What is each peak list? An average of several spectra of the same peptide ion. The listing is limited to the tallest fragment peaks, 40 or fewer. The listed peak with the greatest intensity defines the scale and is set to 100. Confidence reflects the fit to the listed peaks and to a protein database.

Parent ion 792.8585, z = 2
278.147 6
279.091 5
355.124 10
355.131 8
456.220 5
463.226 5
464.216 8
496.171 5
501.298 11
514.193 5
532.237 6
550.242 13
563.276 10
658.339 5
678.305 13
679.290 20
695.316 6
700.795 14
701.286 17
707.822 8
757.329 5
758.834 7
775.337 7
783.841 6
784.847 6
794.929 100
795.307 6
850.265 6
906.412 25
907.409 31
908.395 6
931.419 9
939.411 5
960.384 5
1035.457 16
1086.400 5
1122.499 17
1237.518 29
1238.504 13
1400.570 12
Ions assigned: 278.147: y2 +MK; 563.276: y5 +GDL; 678.305: y6 +D; 906.412: y8 +LD; 1035.457: y9 +E; 1122.499: y10 +S; 1237.518: y11 +D; 1400.570: y12 +Y; 700.795: y12^2+; 757.329: y13^2+ +L; 463.226: b4; 550.242: b5 +S; 679.290: b6 +E; 907.409: b8 +LD; 775.337: y7-H2O; 532.237: b5-H2O; 783.841: parent-H2O^2+; 279.091: internal-YD; 701.286: y12^2+ 13C; 1238.504: y11 13C
Possible peptides:
1. ALYDSELDDGDLMK | 99%
PTMs: none; Calculated mass: 1583.7025 Da; Bond coverage: 9 of 13

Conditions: Sample source (organism): Zea mays. Note that fragmentation was by CID.